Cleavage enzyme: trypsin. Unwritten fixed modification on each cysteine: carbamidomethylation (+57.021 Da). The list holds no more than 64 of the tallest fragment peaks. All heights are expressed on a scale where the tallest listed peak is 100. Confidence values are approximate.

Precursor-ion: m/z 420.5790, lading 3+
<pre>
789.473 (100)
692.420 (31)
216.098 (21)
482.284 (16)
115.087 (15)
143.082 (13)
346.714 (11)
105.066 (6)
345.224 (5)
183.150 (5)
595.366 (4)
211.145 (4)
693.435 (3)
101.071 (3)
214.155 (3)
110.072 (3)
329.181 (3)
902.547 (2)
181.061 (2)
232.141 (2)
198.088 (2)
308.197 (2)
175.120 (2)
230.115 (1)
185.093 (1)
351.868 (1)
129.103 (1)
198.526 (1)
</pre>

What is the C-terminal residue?
That is arginine (R).

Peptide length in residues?
12 residues long.

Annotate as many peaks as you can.
immonium Q 101.071; immonium H 110.072; a_2 115.087; b_2 143.082; y_1 175.120; LP-CO internal 183.150; SQ-H2O internal 198.088; LP internal 211.145; SQ internal 216.098; b_3 230.115; y_2 232.141; LPP internal 308.197; SQL internal 329.181; y_3 345.224; y_6²⁺ 346.714; y_4 482.284; y_5 595.366; y_6 692.420; y_7 789.473

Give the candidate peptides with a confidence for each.
AASQLPPIHIGR [very high, 99%]

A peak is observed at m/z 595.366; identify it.
For m/z 595.366, the assignment is y_5: the last 5 residues (IHIGR), charge 1+.

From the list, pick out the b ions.
b2 and b3.

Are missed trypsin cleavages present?
No missed sites.